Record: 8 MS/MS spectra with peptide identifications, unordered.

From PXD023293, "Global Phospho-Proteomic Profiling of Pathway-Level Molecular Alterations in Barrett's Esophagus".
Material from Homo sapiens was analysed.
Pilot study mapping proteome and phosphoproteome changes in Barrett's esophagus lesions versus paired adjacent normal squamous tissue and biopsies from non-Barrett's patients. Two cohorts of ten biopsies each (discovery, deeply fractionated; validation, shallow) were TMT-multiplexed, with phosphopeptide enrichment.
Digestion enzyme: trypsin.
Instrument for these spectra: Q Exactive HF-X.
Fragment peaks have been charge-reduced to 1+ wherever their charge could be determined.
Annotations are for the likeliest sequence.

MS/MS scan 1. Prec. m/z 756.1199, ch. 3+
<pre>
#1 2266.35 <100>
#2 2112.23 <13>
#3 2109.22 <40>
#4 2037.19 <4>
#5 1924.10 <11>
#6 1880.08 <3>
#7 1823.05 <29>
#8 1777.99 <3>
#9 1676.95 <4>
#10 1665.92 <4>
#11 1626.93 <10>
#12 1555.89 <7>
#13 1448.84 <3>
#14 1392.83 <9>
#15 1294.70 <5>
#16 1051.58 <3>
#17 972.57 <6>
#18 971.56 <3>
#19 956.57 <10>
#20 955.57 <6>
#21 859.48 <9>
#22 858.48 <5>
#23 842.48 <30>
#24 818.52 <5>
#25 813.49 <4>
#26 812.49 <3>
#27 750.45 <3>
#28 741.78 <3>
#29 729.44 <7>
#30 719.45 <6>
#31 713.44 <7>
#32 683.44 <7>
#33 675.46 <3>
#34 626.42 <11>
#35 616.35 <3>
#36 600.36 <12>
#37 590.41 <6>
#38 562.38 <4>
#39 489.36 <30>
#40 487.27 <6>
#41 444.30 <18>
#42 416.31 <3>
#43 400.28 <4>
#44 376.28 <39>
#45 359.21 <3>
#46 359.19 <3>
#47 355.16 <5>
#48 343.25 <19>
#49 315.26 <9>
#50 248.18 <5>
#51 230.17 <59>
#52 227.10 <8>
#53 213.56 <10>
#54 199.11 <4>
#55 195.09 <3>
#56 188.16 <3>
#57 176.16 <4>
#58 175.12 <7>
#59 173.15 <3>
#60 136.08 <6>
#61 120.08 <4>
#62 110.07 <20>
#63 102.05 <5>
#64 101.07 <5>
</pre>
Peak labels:
102.05: immonium E
136.08: immonium Y
230.17: whole tag
315.26: a1
343.25: b1
376.28: y1
416.31: a2
444.30: b2
489.36: y2
590.41: y3
719.45: y4
818.52: y5
1392.83: y8
1448.84: b9
1555.89: y9
1626.93: y10
1676.95: b11
1777.99: b12
1823.05: y12
1924.10: y13
2266.35: parent
Matches:
- (+229.16)-LTPVAYGC(+57.02)K(+229.16)VETIK(+229.16) [99%]
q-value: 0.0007
Source protein: 6-phosphofructo-2-kinase/fructose-2,6-bisphosphatase 2 (PFKFB2, O60825)
Order taken from the database: P3-V4, G7-K9

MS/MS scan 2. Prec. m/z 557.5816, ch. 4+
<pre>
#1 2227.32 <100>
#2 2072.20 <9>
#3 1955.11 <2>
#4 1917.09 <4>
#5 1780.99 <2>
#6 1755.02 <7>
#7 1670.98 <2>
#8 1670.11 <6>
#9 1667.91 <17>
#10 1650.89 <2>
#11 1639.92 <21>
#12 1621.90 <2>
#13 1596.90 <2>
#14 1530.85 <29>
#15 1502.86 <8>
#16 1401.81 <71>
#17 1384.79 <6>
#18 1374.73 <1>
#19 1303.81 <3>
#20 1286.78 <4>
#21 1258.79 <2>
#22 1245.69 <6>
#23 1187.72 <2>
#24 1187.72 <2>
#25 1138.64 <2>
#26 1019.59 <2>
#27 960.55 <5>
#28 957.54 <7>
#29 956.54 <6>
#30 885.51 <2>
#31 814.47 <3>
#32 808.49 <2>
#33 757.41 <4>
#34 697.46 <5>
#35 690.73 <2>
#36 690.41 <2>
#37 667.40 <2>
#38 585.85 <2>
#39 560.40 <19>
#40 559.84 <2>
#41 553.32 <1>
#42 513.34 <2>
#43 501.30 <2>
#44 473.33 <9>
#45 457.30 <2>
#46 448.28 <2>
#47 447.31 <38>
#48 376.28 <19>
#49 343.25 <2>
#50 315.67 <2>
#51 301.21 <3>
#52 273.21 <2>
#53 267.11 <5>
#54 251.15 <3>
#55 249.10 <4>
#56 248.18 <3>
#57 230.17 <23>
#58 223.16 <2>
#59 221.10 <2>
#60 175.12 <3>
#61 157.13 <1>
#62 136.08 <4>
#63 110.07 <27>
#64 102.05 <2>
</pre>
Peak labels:
102.05: immonium E
110.07: immonium H
230.17: whole tag
249.10: EH-H2O internal
251.15: b2(2+)
267.11: EH internal
315.67: b3(2+)
376.28: y1
447.31: y2
501.30: b2
553.32: parent-NH3(4+)
560.40: y3
585.85: b6-NH3(2+)
697.46: y4
757.41: b9-NH3(2+)
808.49: y5-H2O
1187.72: b6
1258.79: a7
1286.78: b7
1384.79: b8-NH3
1401.81: b8
1502.86: a9
1530.85: b9
1639.92: a10
1650.89: b10-NH3
1667.91: b10
1780.99: b11
Matches:
- (+229.16)-RDESLK(+229.16)VDEHLAK(+229.16) [99%]
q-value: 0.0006
Source protein: Annexin A3 (ANXA3, P12429)
Order taken from the database: R1-D2, S4-K6

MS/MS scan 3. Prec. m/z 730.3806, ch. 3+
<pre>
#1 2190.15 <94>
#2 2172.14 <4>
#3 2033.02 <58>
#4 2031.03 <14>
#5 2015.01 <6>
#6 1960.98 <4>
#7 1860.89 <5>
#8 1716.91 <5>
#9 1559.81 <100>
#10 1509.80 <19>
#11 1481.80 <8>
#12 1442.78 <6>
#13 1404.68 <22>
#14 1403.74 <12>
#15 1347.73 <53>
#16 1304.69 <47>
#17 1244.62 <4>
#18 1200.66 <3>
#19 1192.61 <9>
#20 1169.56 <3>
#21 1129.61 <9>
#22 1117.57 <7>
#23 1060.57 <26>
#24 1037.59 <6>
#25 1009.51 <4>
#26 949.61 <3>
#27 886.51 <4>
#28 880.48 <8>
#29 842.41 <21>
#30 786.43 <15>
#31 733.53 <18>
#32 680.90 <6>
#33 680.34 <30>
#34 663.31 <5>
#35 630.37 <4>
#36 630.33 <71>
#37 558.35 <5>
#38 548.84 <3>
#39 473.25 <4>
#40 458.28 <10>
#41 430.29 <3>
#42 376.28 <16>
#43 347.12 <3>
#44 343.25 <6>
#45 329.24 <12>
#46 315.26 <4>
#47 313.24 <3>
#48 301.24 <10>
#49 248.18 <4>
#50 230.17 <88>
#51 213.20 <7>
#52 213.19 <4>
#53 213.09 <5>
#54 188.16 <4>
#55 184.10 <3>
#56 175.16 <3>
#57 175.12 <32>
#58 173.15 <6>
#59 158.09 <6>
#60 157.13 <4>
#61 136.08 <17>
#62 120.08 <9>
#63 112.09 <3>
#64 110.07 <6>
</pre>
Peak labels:
112.09: immonium R-NH3
120.08: immonium F
136.08: immonium Y
158.09: y1-NH3
175.12: y1
213.09: DP internal
230.17: whole tag
301.24: a1
329.24: b1
430.29: a2
458.28: b2
630.33: b4
663.31: y6-NH3
680.34: y6
842.41: b6
880.48: PDFYK(+229.16) internal
1037.59: y7
1200.66: y8
1347.73: y9
1481.80: a9
1509.80: b9
1559.81: y11
1860.89: y14
2015.01: b14
Matches:
- (+229.16)-VEGDPDFYK(+229.16)PGTSYR [99%]
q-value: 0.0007
Source protein: Spondin-1 (SPON1, Q9HCB6)
Order taken from the database: G3-D4, P5-D6, P10-Y14

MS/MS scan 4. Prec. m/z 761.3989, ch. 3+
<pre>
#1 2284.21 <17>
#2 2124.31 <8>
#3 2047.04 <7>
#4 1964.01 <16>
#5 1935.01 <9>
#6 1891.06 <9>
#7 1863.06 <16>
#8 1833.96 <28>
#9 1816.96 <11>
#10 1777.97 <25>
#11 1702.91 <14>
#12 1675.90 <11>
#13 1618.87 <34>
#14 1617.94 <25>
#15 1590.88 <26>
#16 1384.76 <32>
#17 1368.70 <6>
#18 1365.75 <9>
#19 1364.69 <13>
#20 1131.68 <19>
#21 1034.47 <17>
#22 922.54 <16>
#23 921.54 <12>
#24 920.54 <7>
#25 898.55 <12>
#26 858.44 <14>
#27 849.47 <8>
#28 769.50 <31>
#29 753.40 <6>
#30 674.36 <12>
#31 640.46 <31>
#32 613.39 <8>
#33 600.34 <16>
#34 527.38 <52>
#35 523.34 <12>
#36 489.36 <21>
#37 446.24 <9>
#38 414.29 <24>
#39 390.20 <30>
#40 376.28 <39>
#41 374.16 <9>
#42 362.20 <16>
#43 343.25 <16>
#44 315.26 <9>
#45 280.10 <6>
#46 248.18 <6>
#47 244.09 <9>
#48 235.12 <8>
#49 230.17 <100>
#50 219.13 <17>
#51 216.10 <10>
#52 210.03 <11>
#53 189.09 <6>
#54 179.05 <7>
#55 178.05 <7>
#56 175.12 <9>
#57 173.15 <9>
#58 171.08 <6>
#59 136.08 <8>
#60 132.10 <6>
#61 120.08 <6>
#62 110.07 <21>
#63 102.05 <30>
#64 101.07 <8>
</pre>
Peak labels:
102.05: immonium E
110.07: immonium H
132.10: y1
219.13: y2
230.17: whole tag
315.26: a1
343.25: b1
414.29: b2
527.38: b3
640.46: b4
769.50: b5
898.55: b6
1384.76: b10
1590.88: a12
1618.87: b12
1702.91: b13-NH3
1833.96: b14
2047.04: b16-NH3
Matches:
- (+229.16)-IALLEEENSRPHTNETSL [99%]
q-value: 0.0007
Source protein: Colorectal mutant cancer protein (MCC, P23508)
Order taken from the database: E7-R10, P11-H12, T13-N14, E15-T16

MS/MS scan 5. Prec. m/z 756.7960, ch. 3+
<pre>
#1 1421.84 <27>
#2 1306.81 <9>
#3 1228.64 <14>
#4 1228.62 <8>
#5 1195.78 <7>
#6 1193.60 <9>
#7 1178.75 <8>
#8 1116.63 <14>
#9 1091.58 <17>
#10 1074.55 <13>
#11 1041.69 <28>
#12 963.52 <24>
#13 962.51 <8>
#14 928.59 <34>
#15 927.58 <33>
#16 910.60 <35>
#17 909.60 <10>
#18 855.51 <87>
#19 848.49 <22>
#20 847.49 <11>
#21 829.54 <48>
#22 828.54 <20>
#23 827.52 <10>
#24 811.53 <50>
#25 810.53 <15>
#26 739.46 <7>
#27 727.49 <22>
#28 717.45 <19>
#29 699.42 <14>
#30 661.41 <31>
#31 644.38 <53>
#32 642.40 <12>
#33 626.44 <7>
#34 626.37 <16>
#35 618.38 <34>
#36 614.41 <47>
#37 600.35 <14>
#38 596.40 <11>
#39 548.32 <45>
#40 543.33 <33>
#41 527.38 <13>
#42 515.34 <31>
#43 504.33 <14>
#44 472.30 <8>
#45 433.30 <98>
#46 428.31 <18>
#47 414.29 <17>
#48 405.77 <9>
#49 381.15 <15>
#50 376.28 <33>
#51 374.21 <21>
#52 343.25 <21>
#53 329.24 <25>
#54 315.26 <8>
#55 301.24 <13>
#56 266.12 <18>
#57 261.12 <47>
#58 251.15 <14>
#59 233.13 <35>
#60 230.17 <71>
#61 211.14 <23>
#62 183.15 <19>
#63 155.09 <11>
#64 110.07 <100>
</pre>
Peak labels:
230.17: whole tag
315.26: a1
343.25: b1
374.21: PYL internal
376.28: y1
414.29: b2
504.33: y2
515.34: a3
543.33: b3
614.41: a4
618.38: y3
642.40: b4
699.42: b5
717.45: y4
827.52: a7
855.51: b7
927.58: y6
928.59: y6 M+1
Matches:
- (+229.16)-IAEVGGVPYLLPLVNQK(+229.16) [99%]
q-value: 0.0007
Source protein: Ester hydrolase C11orf54 (C11orf54, Q9H0W9)
Order taken from the database: G6-V7, P8-L11, P12-L13

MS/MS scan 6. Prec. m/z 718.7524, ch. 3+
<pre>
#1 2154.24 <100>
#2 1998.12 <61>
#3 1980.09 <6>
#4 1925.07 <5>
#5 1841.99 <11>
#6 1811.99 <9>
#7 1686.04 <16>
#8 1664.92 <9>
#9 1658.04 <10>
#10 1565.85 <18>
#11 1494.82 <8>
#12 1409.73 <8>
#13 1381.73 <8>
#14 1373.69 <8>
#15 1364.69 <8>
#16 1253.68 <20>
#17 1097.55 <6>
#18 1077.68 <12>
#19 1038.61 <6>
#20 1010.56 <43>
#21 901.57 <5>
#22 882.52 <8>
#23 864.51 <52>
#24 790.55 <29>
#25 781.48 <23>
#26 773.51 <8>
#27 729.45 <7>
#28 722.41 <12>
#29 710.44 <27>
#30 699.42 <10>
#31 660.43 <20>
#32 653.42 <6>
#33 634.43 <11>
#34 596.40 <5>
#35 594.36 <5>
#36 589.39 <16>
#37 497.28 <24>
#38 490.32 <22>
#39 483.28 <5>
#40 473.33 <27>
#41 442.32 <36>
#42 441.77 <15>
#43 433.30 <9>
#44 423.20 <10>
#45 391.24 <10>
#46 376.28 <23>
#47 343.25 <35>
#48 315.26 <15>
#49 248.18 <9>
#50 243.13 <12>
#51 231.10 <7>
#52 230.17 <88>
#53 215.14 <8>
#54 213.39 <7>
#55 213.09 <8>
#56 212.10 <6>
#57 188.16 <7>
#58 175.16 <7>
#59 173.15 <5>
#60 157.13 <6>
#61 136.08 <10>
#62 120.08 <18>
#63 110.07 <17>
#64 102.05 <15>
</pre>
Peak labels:
120.08: immonium F
230.17: whole tag
315.26: a1
343.25: b1
376.28: y1
433.30: y2
490.32: b2
589.39: b3
660.43: b4
773.51: b5
790.55: y3
901.57: b6
1253.68: y7
1364.69: b10
1381.73: y8
1494.82: y9
1565.85: y10
1664.92: y11
1811.99: y12
2154.24: parent
Matches:
- (+229.16)-LFVALQGC(+57.02)MDK(+229.16)GK(+229.16) [99%]
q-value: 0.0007
Source protein: Very long-chain specific acyl-CoA dehydrogenase, mitochondrial (ACADVL, P49748)
Order taken from the database: G7-D10

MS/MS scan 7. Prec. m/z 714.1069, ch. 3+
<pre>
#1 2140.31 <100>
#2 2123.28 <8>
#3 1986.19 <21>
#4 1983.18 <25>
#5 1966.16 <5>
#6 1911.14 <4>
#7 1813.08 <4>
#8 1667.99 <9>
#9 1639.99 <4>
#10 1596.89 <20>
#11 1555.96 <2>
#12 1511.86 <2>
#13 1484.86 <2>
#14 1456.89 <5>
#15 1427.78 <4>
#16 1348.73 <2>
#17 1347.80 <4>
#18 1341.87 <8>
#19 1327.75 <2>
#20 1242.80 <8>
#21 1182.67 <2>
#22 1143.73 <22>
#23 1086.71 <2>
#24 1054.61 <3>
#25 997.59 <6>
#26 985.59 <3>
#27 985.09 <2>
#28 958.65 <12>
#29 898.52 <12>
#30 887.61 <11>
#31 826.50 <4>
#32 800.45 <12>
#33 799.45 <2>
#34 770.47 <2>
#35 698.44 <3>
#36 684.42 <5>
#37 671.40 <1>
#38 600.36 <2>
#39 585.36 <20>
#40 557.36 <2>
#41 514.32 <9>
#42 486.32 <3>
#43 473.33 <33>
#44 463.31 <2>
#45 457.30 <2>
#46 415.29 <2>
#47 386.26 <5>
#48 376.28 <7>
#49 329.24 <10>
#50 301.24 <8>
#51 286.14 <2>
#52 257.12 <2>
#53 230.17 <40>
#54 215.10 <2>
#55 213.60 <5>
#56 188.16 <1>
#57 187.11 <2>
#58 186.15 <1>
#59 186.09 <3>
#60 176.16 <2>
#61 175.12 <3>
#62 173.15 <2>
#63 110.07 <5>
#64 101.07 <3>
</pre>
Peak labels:
101.07: immonium Q
230.17: whole tag
257.12: GQA internal
286.14: AVD internal
301.24: a1
329.24: b1
376.28: y1
386.26: b2
473.33: y2
486.32: a3
514.32: b3
557.36: a4
585.36: b4
684.42: b5
799.45: b6
887.61: y4
898.52: b7
958.65: y5
997.59: b8
1054.61: b9
1086.71: y6
1143.73: y7
1182.67: b10
1242.80: y8
1341.87: y9
1456.89: y10
1555.96: y11
1639.99: a13
1667.99: b13
2140.31: parent
Matches:
- (+229.16)-VGQAVDVVGQAGK(+229.16)PK(+229.16) [99%]
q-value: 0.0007
Source protein: 26S proteasome non-ATPase regulatory subunit 2 (PSMD2, Q13200)
Order taken from the database: G12-K13

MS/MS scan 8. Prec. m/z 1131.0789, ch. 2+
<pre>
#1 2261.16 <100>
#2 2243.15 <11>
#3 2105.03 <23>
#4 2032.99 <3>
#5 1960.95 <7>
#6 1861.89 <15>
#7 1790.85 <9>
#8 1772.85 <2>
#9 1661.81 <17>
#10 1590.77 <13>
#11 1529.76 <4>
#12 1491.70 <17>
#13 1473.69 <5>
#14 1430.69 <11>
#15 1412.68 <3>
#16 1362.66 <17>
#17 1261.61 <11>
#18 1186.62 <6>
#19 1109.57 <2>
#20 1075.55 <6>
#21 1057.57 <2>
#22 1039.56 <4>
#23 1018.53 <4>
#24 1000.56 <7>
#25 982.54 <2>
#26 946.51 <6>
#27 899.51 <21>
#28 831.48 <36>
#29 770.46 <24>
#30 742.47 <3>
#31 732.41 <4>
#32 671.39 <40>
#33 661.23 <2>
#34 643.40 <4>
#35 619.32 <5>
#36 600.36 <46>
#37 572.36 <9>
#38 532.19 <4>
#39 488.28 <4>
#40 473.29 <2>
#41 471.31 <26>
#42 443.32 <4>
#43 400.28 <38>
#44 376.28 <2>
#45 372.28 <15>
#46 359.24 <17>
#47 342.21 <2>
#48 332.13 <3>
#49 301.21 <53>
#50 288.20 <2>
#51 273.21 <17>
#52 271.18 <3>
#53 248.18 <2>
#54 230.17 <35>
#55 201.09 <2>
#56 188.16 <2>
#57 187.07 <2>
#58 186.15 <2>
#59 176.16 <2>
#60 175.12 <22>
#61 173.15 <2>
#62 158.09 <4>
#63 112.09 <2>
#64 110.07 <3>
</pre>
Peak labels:
112.09: immonium R-NH3
158.09: y1-NH3
175.12: y1
187.07: GE internal
201.09: AE internal
230.17: whole tag
271.18: y2-NH3
273.21: a1
288.20: y2
301.21: b1
332.13: MEA internal
342.21: y3-NH3
359.24: y3
372.28: a2
400.28: b2
443.32: a3
471.31: b3
488.28: y4
572.36: a4
600.36: b4
619.32: y5
643.40: a5
671.39: b5
732.41: y6
742.47: a6
770.46: b6
831.48: y7
899.51: b7
946.51: y8
982.54: b8-H2O
1000.56: b8
1039.56: b9-H2O
1057.57: b9
1075.55: y9
1186.62: b10
1261.61: y11
1362.66: y12
1412.68: b12-H2O
1430.69: b12
1473.69: y13-H2O
1491.70: y13
1529.76: b13
1590.77: y14
1661.81: y15
1772.85: y16-H2O
1790.85: y16
1861.89: y17
1960.95: y18
2261.16: parent
Matches:
- (+229.16)-AVAEAVETGEEDVIMEALR [99%]
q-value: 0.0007
Source protein: Chaperone Ric-8A (RIC8A, Q9NPQ8)
Order taken from the database: none